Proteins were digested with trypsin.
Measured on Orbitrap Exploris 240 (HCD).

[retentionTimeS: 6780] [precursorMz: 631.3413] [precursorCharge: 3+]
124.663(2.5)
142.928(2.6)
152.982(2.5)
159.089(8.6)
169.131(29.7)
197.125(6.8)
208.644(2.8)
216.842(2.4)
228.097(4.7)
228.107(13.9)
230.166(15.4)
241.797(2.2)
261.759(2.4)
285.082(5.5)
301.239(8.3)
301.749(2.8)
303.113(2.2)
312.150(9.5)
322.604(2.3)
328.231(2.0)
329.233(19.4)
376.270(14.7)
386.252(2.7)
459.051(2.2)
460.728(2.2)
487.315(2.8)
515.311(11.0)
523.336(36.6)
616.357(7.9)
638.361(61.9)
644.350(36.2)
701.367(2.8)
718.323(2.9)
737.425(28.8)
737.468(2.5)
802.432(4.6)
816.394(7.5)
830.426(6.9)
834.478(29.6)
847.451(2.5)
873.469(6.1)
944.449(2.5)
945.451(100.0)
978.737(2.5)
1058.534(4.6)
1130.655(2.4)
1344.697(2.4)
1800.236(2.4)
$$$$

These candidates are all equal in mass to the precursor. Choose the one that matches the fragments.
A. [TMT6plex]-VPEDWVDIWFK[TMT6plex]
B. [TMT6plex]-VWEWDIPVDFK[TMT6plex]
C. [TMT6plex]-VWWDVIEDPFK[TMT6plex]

[TMT6plex]-VWEWDIPVDFK[TMT6plex], labeled B. Ion types: b and y; matched: 3 for A, 11 for B and 4 for C.

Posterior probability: 0.99
Peak assignments: imm W (159.09) | int PV-CO (169.13) | int PV (197.13) | whole tag (230.17) | a1 (301.24) | int PVD (312.15) | b1 (329.23) | y1 (376.27) | a2 (487.32) | b2 (515.31) | y2 (523.34) | a3 (616.36) | y3 (638.36) | b3 (644.35) | y4 (737.43) | a4 (802.43) | b4 (830.43) | y5 (834.48) | b5 (945.45) | b6 (1058.53)